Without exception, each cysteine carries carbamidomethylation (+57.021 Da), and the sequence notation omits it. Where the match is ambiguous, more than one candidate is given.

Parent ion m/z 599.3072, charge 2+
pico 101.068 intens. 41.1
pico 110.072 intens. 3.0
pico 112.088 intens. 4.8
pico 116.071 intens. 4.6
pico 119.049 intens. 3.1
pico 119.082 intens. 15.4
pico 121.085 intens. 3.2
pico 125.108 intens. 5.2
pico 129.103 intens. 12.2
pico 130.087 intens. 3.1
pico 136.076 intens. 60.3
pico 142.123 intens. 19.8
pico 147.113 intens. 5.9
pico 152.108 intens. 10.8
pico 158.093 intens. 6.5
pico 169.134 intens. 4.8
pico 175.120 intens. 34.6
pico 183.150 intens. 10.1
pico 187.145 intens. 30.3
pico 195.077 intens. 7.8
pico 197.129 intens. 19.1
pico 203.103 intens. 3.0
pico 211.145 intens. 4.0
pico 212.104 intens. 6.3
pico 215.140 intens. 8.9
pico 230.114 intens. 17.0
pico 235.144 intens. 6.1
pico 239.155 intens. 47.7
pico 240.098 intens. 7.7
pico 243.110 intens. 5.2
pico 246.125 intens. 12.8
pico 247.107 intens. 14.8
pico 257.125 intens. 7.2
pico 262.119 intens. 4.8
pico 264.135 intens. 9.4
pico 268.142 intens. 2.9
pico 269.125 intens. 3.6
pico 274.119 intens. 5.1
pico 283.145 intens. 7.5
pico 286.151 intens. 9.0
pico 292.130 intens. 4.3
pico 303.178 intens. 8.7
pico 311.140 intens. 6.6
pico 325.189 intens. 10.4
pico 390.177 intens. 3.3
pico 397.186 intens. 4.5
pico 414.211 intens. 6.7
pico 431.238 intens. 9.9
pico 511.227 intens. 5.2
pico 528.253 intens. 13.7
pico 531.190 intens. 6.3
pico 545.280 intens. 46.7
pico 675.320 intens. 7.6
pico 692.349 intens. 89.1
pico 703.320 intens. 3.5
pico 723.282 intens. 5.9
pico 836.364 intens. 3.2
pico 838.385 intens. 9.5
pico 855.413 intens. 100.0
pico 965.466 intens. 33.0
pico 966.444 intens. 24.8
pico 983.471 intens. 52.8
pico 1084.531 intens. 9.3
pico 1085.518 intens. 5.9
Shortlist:
1. LTQYFNQQR (99%)
Modifications: none | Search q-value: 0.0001 | From protein: PilZ domain-containing protein (HMPREF9195_01246, A0AA87NM36) | Position in protein: 260-268 | Precursor neutral mass: 1196.600 Da | Stretches of unproven order: none
Matched peaks:
m/z 112.088: R-NH3 immonium
m/z 136.076: Y immonium
m/z 158.093: y1-NH3+
m/z 175.120: y1+
m/z 187.145: a2+
m/z 197.129: b2-H2O+
m/z 212.104: int. TQ-H2O
m/z 215.140: b2+
m/z 230.114: int. TQ
m/z 243.110: int. NQ
m/z 257.125: int. QQ
m/z 262.119: int. FN
m/z 264.135: int. QY-CO
m/z 283.145: int. YF-CO
m/z 286.151: y2-NH3+
m/z 292.130: int. QY
m/z 303.178: y2+
m/z 311.140: int. YF
m/z 325.189: b3-H2O+
m/z 390.177: int. FNQ
m/z 414.211: y3-NH3+
m/z 431.238: y3+
m/z 528.253: y4-NH3+
m/z 545.280: y4+
m/z 675.320: y5-NH3+
m/z 692.349: y5+
m/z 838.385: y6-NH3+
m/z 855.413: y6+
m/z 966.444: y7-NH3+
m/z 983.471: y7+
m/z 1084.531: y8+

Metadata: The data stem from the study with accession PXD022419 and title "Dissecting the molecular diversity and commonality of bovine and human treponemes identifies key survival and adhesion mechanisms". Digestion enzyme: trypsin. Analysis was carried out on Q Exactive.